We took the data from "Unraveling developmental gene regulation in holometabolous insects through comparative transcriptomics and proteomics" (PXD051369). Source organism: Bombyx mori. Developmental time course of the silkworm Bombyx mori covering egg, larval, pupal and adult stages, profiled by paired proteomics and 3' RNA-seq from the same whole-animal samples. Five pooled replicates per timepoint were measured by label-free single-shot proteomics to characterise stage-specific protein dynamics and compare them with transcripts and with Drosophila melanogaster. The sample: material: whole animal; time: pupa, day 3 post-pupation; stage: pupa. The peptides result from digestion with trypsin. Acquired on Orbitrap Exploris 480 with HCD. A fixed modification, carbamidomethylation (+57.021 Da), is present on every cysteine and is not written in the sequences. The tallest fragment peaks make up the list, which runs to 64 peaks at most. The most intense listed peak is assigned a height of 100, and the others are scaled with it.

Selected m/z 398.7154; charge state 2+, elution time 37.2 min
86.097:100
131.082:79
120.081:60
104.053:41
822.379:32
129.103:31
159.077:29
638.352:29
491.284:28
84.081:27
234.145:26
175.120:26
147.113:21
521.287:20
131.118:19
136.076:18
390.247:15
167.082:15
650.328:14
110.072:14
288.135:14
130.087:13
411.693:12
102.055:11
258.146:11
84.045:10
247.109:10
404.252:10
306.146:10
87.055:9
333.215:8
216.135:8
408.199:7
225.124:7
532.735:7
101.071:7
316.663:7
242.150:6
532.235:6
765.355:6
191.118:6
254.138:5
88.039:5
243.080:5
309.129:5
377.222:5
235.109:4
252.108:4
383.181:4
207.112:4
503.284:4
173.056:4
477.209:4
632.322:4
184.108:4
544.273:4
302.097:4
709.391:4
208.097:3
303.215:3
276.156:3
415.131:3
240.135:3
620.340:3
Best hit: SAFSAVSK
ID confidence: near certain, 99%
Mods: none; Elemental formula: C35H57N9O12; Theoretical neutral mass: 795.4127 Da; Precursor error: +4.5 ppm; Matched intensity: 45%; Backbone bonds with an ion: 7 of 7
Interpreted peaks: {"immonium K-17": 84.081, "immonium F": 120.081, "y1-18": 129.103, "y1-17": 130.087, "a2": 131.082, "y1": 147.113, "b2": 159.077, "y2-18": 216.135, "y2": 234.145, "internal SAV-18": 240.135, "internal SAV": 258.146, "b3-18": 288.135, "b3": 306.146, "y3": 333.215, "y4": 404.252, "y5": 491.284, "y6-18": 620.340, "y6": 638.352, "y7": 709.391}
Further peaks fit a co-eluting peptide: LQMGDEMSKR [z=3] - y1 175.120, b2 242.150, y2 303.215, y3 390.247, y4 521.287, y5 650.328, y6 765.355, y7 822.379